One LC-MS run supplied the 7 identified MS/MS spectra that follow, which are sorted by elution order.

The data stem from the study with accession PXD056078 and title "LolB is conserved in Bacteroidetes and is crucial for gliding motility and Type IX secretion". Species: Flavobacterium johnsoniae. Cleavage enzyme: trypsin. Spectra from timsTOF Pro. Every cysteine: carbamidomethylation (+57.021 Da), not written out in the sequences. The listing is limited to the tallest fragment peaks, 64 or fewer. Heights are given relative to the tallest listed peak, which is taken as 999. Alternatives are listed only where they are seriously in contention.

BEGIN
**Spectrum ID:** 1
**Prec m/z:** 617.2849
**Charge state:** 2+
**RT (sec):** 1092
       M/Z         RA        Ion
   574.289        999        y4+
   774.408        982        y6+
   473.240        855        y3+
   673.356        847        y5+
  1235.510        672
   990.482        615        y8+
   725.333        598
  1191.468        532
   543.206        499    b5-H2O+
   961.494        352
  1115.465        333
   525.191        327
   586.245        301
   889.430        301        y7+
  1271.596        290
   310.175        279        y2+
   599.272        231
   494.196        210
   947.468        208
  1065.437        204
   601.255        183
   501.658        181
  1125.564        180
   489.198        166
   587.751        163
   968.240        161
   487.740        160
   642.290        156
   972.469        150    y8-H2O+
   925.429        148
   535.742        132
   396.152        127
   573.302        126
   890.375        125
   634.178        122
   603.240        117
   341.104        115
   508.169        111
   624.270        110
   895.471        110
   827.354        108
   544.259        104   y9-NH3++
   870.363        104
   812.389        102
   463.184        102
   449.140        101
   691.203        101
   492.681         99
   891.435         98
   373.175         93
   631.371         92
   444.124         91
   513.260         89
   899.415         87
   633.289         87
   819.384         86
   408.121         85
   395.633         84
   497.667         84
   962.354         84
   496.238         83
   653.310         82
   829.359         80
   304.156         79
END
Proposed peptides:
* ENTDTVTYYK | 0.99
Calculated monoisotopic mass: 1232.5561 Da

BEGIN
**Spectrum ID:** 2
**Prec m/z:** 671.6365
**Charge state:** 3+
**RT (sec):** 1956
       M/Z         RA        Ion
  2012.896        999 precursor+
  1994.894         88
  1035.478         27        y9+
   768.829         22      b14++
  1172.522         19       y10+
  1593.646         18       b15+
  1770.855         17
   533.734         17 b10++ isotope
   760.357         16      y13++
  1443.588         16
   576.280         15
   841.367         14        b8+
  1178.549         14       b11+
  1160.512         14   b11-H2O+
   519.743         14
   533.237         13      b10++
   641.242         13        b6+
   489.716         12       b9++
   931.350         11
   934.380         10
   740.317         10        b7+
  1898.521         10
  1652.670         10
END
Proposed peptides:
* (-17.03)-QMGGHFVTHSLNEDGSWK | 0.90
Calculated monoisotopic mass: 2011.8847 Da

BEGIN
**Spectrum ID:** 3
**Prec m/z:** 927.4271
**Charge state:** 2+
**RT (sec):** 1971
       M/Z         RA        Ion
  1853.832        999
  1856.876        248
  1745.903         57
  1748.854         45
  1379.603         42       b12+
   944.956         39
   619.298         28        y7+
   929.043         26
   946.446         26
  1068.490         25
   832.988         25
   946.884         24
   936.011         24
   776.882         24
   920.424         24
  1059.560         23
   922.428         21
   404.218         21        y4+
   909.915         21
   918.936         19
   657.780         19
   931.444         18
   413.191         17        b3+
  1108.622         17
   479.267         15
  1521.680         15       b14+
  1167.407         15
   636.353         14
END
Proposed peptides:
* HFQFESNMTLSGAAADK | 0.90
Calculated monoisotopic mass: 1852.8414 Da

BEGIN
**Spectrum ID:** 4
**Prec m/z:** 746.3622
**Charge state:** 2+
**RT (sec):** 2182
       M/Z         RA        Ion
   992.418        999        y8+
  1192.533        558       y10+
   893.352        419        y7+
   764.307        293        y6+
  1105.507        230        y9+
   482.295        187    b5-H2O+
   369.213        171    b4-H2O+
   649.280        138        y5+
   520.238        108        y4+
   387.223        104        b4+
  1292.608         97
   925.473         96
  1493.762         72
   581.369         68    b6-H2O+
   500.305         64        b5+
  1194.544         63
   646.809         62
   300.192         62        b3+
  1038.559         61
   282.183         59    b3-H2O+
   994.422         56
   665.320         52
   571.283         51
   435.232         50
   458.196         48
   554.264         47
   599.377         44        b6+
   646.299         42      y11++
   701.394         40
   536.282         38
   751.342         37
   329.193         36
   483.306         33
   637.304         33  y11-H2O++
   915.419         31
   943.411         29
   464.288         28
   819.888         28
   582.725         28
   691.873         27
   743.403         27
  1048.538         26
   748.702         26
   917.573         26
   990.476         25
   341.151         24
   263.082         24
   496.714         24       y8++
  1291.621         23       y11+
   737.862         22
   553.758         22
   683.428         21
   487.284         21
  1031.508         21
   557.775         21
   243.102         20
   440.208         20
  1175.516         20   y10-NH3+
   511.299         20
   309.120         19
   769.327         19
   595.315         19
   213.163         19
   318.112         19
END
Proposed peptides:
* SIVSIVEDEDETR | 0.99
Calculated monoisotopic mass: 1490.7100 Da

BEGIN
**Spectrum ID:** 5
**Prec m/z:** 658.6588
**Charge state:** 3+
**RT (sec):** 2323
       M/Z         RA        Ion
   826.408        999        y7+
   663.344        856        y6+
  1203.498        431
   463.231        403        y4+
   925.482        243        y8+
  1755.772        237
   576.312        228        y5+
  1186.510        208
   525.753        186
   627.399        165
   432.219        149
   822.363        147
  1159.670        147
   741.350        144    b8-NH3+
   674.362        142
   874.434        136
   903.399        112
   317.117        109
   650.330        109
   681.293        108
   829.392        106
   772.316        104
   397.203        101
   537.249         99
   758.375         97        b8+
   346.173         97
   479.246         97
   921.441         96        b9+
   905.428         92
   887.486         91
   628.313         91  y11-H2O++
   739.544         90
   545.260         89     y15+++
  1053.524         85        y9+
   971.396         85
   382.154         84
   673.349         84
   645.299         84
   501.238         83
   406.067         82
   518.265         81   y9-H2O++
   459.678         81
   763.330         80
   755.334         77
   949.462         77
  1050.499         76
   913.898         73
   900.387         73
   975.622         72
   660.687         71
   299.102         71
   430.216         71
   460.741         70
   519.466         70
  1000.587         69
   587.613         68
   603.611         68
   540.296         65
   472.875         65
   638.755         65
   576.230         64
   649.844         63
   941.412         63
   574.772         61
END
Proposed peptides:
* NILTDSGGYQVYSLSSNR | 0.90
Calculated monoisotopic mass: 1972.9490 Da

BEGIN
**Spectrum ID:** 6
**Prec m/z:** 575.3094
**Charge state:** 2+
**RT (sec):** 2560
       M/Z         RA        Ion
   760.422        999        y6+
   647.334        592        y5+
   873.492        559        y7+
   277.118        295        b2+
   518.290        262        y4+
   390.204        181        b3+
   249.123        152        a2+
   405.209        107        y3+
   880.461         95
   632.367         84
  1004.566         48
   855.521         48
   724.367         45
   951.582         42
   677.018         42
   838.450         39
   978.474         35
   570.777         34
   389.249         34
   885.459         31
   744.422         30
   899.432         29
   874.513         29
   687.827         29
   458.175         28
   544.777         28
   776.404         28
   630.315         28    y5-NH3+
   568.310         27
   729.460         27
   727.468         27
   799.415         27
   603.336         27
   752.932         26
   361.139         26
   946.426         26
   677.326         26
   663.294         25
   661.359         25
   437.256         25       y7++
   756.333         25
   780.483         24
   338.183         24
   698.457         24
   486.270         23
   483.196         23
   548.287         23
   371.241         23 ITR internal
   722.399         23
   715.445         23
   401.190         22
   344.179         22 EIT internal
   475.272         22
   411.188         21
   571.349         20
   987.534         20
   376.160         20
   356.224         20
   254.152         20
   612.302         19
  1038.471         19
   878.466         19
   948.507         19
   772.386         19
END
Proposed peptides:
* FEILEITRE | 0.99
Calculated monoisotopic mass: 1148.6077 Da

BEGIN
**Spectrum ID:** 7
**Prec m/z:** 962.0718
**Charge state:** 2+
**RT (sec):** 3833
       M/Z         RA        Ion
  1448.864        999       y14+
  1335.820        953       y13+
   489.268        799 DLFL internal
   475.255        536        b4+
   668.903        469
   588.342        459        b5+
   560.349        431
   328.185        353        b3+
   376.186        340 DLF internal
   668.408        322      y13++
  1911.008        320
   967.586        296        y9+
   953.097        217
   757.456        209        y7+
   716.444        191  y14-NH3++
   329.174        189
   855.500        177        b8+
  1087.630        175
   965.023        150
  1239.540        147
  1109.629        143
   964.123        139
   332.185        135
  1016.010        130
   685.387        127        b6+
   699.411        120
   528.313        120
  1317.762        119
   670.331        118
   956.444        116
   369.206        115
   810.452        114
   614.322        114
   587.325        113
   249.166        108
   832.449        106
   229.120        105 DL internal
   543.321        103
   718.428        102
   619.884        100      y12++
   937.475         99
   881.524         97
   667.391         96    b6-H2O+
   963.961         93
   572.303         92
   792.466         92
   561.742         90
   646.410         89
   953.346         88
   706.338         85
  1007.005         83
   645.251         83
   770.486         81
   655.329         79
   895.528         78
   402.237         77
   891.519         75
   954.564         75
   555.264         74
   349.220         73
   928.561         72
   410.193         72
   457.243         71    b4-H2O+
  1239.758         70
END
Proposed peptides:
* VDLFLPLGTPINVVLGQK | 0.90
Calculated monoisotopic mass: 1922.1241 Da